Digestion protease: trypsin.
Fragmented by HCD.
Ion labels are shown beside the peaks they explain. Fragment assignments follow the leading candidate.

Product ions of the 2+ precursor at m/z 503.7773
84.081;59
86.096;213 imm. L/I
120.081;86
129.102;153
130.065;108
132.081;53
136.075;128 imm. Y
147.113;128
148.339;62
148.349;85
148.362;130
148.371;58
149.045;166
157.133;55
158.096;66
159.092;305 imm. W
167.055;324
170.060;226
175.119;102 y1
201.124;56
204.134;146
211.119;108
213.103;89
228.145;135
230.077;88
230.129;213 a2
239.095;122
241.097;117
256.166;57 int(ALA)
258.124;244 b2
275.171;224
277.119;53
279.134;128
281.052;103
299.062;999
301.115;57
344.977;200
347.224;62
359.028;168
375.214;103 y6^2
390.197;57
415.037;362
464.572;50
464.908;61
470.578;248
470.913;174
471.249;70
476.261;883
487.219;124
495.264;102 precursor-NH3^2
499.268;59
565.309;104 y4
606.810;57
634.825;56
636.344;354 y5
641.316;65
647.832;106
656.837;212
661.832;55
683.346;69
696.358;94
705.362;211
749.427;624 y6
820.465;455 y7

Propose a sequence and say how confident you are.
WALANLYR 0.99

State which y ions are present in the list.
y1, y4, y5, y6 and y7.